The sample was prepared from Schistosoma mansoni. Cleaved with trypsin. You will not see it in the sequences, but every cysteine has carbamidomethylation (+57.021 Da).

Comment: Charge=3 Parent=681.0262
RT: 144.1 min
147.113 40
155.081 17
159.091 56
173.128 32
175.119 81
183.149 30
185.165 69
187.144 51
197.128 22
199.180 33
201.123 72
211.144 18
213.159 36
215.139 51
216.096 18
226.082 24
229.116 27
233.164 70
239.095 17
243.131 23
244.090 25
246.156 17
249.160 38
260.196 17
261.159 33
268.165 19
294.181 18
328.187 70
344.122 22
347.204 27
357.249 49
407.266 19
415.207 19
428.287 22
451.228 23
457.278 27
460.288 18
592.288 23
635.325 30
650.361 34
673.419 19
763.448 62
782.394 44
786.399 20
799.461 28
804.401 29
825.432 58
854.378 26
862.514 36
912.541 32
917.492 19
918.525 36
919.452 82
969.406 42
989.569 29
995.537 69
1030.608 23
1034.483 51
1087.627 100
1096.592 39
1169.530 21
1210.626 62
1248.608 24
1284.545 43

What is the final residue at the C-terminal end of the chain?
R, arginine.

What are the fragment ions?
175.119 y1 | 246.156 y2 | 347.204 y3 | 460.288 y4 | 825.432 y7 | 995.537 y9 | 1096.592 y10 | 1210.626 y11 | 213.159 b2 | 328.187 b3 | 782.394 b14-H2O++ | 185.165 a2 | 159.091 immonium W

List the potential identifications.
LVDIFGWNTGINNHITAR (prob. 0.99)

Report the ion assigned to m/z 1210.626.
The peak at m/z 1210.626 is the ion y11, which here means the last 11 residues (NTGINNHITAR), charge 1+.

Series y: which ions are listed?
y1, y2, y3, y4, y7, y9, y10 and y11.